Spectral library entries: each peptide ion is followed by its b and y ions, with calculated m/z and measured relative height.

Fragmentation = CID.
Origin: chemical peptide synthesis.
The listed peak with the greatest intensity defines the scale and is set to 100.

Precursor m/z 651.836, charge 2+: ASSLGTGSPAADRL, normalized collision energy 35
246.108 / 2 [b3],
288.203 / 6 [y2],
359.193 / 6 [b4],
365.198 / 1 [y7^2],
403.230 / 10 [y3],
416.214 / 4 [b5],
444.233 / 1 [y9^2],
472.743 / 5 [y10^2],
474.267 / 11 [y4],
517.262 / 8 [b6],
529.285 / 15 [y11^2],
545.304 / 4 [y5],
572.801 / 26 [y12^2],
574.283 / 4 [b7],
586.289 / 10 [b13^2],
616.318 / 4 [y13^2],
642.357 / 100 [y6],
661.315 / 5 [b8],
729.389 / 30 [y7],
758.368 / 1 [b9],
786.410 / 63 [y8],
829.405 / 3 [b10],
887.458 / 30 [y9],
900.442 / 3 [b11],
944.480 / 64 [y10],
1015.469 / 4 [b12],
1057.564 / 3 [y11],
1144.596 / 1 [y12],
1171.570 / 1 [b13]

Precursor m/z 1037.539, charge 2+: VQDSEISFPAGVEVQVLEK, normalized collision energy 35
343.161 / 1 [b3],
389.239 / 2 [y3],
430.193 / 1 [b4],
488.308 / 1 [y4],
536.306 / 1 [y10^2],
559.236 / 4 [b5],
616.366 / 2 [y5],
658.366 / 1 [y12^2],
672.320 / 4 [b6],
701.882 / 1 [y13^2],
715.435 / 2 [y6],
758.424 / 2 [y14^2],
759.352 / 3 [b7],
822.946 / 1 [y15^2],
844.477 / 10 [y7],
906.420 / 17 [b8],
943.546 / 2 [y8],
988.005 / 1 [y18^2],
1000.567 / 8 [y9],
1003.473 / 1 [b9],
1071.604 / 2 [y10],
1074.510 / 1 [b10],
1131.532 / 1 [b11],
1168.657 / 100 [y11],
1230.600 / 3 [b12],
1315.726 / 18 [y12],
1359.643 / 1 [b13],
1402.758 / 28 [y13],
1458.711 / 1 [b14],
1515.842 / 7 [y14],
1586.770 / 1 [b15],
1644.884 / 1 [y15],
1685.838 / 2 [b16],
1731.916 / 1 [y16],
1798.922 / 1 [b17],
1846.943 / 1 [y17],
1927.965 / 1 [b18]

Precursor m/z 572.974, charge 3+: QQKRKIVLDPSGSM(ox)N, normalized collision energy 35
257.124 / 1 [b2],
271.164 / 1 [b4^2],
280.096 / 9 [y2],
335.211 / 1 [b5^2],
367.128 / 3 [y3],
385.219 / 1 [b3],
391.753 / 1 [b6^2],
424.150 / 3 [y4],
441.288 / 3 [b7^2],
497.830 / 8 [b8^2],
511.182 / 6 [y5],
555.343 / 85 [b9^2],
603.870 / 2 [b10^2],
608.234 / 73 [y6],
647.385 / 13 [b11^2],
669.415 / 1 [b5],
675.896 / 12 [b12^2],
719.412 / 41 [b13^2],
723.261 / 5 [y7],
730.898 / 2 [y13^2],
782.500 / 1 [b6],
792.930 / 100 [b14^2],
836.345 / 1 [y8],
881.568 / 1 [b7],
935.414 / 1 [y9],
994.652 / 1 [b8],
1048.498 / 1 [y10],
1109.679 / 2 [b9],
1176.593 / 1 [y11],
1350.785 / 1 [b12]

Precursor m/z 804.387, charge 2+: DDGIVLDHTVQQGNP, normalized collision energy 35
230.114 / 1 [y2],
231.061 / 1 [b2],
287.135 / 2 [y3],
288.083 / 1 [b3],
401.167 / 3 [b4],
415.194 / 3 [y4],
433.206 / 1 [b8^2],
498.231 / 1 [y9^2],
500.235 / 2 [b5],
533.264 / 1 [b10^2],
543.252 / 4 [y5],
597.293 / 1 [b11^2],
604.307 / 1 [y11^2],
613.319 / 3 [b6],
642.321 / 1 [y6],
661.323 / 10 [b12^2],
689.360 / 10 [y13^2],
689.833 / 10 [b13^2],
728.346 / 2 [b7],
743.368 / 1 [y7],
746.855 / 100 [b14^2],
746.873 / 100 [y14^2],
865.405 / 1 [b8],
880.427 / 1 [y8],
966.453 / 1 [b9],
995.454 / 2 [y9],
1065.521 / 14 [b10],
1108.538 / 1 [y10],
1193.580 / 14 [b11],
1207.607 / 2 [y11],
1321.638 / 8 [b12],
1377.712 / 1 [y13],
1378.660 / 3 [b13],
1492.703 / 3 [b14],
1492.739 / 3 [y14]

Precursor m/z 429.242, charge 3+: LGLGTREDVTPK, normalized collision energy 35
122.586 / 1 [y2^2],
147.113 / 1 [y1],
171.113 / 13 [b2],
173.110 / 1 [y3^2],
222.644 / 1 [y4^2],
244.166 / 2 [y2],
280.158 / 1 [y5^2],
284.197 / 5 [b3],
299.687 / 1 [b6^2],
341.218 / 1 [b4],
345.213 / 1 [y3],
364.208 / 1 [b7^2],
421.722 / 1 [b8^2],
422.730 / 2 [y7^2],
442.266 / 1 [b5],
444.282 / 5 [y4],
471.256 / 1 [b9^2],
473.254 / 8 [y8^2],
501.764 / 57 [y9^2],
521.780 / 1 [b10^2],
558.306 / 71 [y10^2],
559.309 / 79 [y5],
570.306 / 1 [b11^2],
586.817 / 100 [y11^2],
598.367 / 1 [b6],
688.351 / 1 [y6],
727.410 / 1 [b7],
842.437 / 1 [b8],
844.452 / 1 [y7],
941.505 / 1 [b9],
1002.521 / 1 [y9],
1042.553 / 1 [b10]

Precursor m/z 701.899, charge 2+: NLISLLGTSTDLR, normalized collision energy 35
228.134 / 2 [b2],
288.203 / 5 [y2],
341.218 / 14 [b3],
375.193 / 1 [y7^2],
403.230 / 8 [y3],
428.250 / 3 [b4],
488.277 / 1 [y9^2],
504.278 / 14 [y4],
541.334 / 10 [b5],
588.335 / 9 [y11^2],
591.310 / 25 [y5],
644.877 / 2 [y12^2],
654.419 / 44 [b6],
692.357 / 100 [y6],
711.440 / 2 [b7],
749.379 / 88 [y7],
812.488 / 12 [b8],
862.463 / 29 [y8],
899.520 / 5 [b9],
975.547 / 7 [y9],
1000.567 / 2 [b10],
1062.579 / 34 [y10],
1115.594 / 4 [b11],
1175.663 / 11 [y11],
1228.678 / 5 [b12]

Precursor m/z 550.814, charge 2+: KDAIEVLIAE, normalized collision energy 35
219.098 / 41 [y2],
244.129 / 1 [b2],
279.150 / 1 [b5^2],
315.166 / 1 [b3],
328.684 / 1 [b6^2],
332.182 / 12 [y3],
385.226 / 3 [b7^2],
428.250 / 13 [b4],
441.768 / 19 [b8^2],
445.266 / 20 [y4],
477.287 / 37 [b9^2],
544.334 / 2 [y5],
557.293 / 3 [b5],
656.361 / 26 [b6],
673.377 / 9 [y6],
769.445 / 30 [b7],
786.461 / 1 [y7],
857.498 / 1 [y8],
882.529 / 100 [b8],
953.567 / 46 [b9],
972.525 / 1 [y9]

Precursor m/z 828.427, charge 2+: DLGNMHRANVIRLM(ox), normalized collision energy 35
279.137 / 1 [y2],
286.140 / 1 [b3],
400.183 / 1 [b4],
435.238 / 1 [y3],
448.214 / 1 [b8^2],
505.235 / 1 [b9^2],
531.223 / 3 [b5],
548.323 / 1 [y4],
554.769 / 4 [b10^2],
563.319 / 1 [y9^2],
611.311 / 3 [b11^2],
628.839 / 1 [y10^2],
647.391 / 2 [y5],
668.282 / 7 [b6],
685.861 / 2 [y11^2],
689.362 / 15 [b12^2],
714.372 / 4 [y12^2],
745.904 / 17 [b13^2],
770.914 / 100 [y13^2],
832.471 / 2 [y7],
895.420 / 1 [b8],
988.572 / 1 [y8],
1009.463 / 2 [b9],
1108.532 / 3 [b10],
1125.631 / 1 [y9],
1221.616 / 2 [b11],
1256.671 / 1 [y10],
1370.714 / 1 [y11],
1377.717 / 1 [b12],
1490.801 / 1 [b13]

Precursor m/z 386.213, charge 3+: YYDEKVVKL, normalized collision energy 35
132.102 / 4 [y1],
180.136 / 1 [y3^2],
229.670 / 4 [y4^2],
260.197 / 5 [y2],
293.718 / 5 [y5^2],
327.134 / 15 [b2],
350.153 / 26 [b5^2],
358.239 / 100 [y6^2],
359.265 / 14 [y3],
399.687 / 1 [b6^2],
415.753 / 47 [y7^2],
442.161 / 55 [b3],
449.221 / 1 [b7^2],
458.334 / 10 [y4],
497.284 / 73 [y8^2],
513.269 / 2 [b8^2],
571.203 / 4 [b4],
586.429 / 1 [y5],
699.298 / 2 [b5],
715.471 / 1 [y6],
798.367 / 1 [b6],
830.498 / 1 [y7],
897.435 / 1 [b7]

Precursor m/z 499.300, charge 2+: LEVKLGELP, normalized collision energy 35
229.155 / 21 [y2],
243.134 / 51 [b2],
292.194 / 1 [b5^2],
328.703 / 1 [y6^2],
342.202 / 6 [b3],
358.197 / 2 [y3],
378.237 / 2 [y7^2],
385.226 / 5 [b7^2],
415.219 / 4 [y4],
441.768 / 34 [b8^2],
442.758 / 7 [y8^2],
470.297 / 4 [b4],
528.303 / 4 [y5],
583.381 / 5 [b5],
640.403 / 9 [b6],
656.398 / 20 [y6],
755.466 / 92 [y7],
769.445 / 27 [b7],
882.529 / 100 [b8],
884.509 / 8 [y8]

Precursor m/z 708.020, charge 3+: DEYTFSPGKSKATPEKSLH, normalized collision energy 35
245.077 / 12 [b2],
269.161 / 2 [y2],
307.169 / 1 [y5^2],
355.695 / 10 [y6^2],
356.193 / 8 [y3],
406.219 / 4 [y7^2],
408.140 / 8 [b3],
441.738 / 2 [y8^2],
484.288 / 8 [y4],
509.188 / 13 [b4],
513.232 / 2 [b9^2],
549.301 / 6 [y10^2],
613.330 / 8 [y5],
613.349 / 8 [y11^2],
620.796 / 22 [b11^2],
641.859 / 14 [y12^2],
656.256 / 30 [b5],
656.314 / 30 [b12^2],
690.386 / 100 [y13^2],
710.383 / 3 [y6],
733.902 / 55 [y14^2],
743.288 / 6 [b6],
755.365 / 2 [b14^2],
807.436 / 69 [y15^2],
811.431 / 16 [y7],
840.341 / 6 [b7],
857.960 / 83 [y16^2],
882.468 / 16 [y8],
897.362 / 2 [b8],
927.449 / 3 [b17^2],
939.491 / 45 [y17^2],
983.991 / 57 [b18^2],
1010.563 / 2 [y9],
1025.457 / 1 [b9],
1097.595 / 5 [y10],
1112.490 / 3 [b10],
1225.690 / 4 [y11],
1240.584 / 3 [b11],
1282.711 / 1 [y12],
1311.622 / 3 [b12],
1379.764 / 1 [y13],
1412.669 / 2 [b13],
1613.865 / 1 [y15]

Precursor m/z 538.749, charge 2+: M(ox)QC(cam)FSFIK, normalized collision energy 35
260.197 / 12 [y2],
276.101 / 22 [b2],
321.186 / 1 [y5^2],
401.202 / 5 [y6^2],
407.265 / 19 [y3],
436.132 / 19 [b3],
465.231 / 11 [y7^2],
494.297 / 38 [y4],
583.200 / 8 [b4],
641.366 / 51 [y5],
670.232 / 16 [b5],
801.396 / 100 [y6],
817.301 / 12 [b6],
929.455 / 8 [y7],
930.385 / 22 [b7]

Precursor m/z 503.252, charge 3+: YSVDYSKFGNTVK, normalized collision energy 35
147.113 / 1 [y1],
174.118 / 1 [y3^2],
231.140 / 1 [y4^2],
246.181 / 1 [y2],
251.103 / 11 [b2],
333.184 / 3 [y6^2],
347.229 / 1 [y3],
350.171 / 1 [b3],
397.232 / 2 [y7^2],
422.198 / 1 [b7^2],
440.748 / 3 [y8^2],
461.272 / 2 [y4],
465.198 / 4 [b4],
518.293 / 3 [y5],
522.280 / 19 [y9^2],
579.793 / 25 [y10^2],
581.264 / 4 [b10^2],
628.261 / 1 [b5],
629.327 / 100 [y11^2],
631.788 / 2 [b11^2],
665.362 / 7 [y6],
672.843 / 68 [y12^2],
681.322 / 1 [b12^2],
715.293 / 1 [b6],
793.457 / 1 [y7],
843.388 / 1 [b7],
880.489 / 1 [y8],
990.457 / 1 [b8],
1043.552 / 1 [y9],
1158.579 / 1 [y10],
1161.521 / 1 [b10],
1262.569 / 1 [b11]